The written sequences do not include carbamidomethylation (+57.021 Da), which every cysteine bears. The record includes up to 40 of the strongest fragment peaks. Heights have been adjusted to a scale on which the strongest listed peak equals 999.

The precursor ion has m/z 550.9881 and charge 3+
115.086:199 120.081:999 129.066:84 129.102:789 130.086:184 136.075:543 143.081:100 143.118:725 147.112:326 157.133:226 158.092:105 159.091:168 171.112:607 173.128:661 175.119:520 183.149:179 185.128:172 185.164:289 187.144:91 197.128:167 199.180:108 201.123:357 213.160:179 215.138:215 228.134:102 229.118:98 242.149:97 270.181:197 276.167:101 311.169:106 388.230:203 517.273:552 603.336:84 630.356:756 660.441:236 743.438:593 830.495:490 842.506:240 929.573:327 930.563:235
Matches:
1. TVAGVNGPLVILENVR - 0.90
Precursor mass error: -2.4 ppm; Intensity explained: 34%; Protein match: ATPase F1/V1/A1 complex alpha/beta subunit N-terminal domain-containing protein (PANT1444_LOCUS3518, A0A7S0HCX8); Location: 31-46; Taxon: Phaeocystis antarctica; Residues whose order the peaks leave open: T1-V2, A3-L9, N14-V15
Peak assignments:
158.092 y1-NH3
173.128 a2
175.119 y1
201.123 b2
228.134 internal VAG
311.169 b4-H2O
388.230 y3
517.273 y4
630.356 y5
743.438 y6
842.506 y7

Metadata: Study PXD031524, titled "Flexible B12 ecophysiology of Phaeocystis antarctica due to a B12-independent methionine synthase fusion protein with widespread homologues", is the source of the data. The sample is from Phaeocystis antarctica. Proteins were subjected to digestion with trypsin. Instrument: Q Exactive.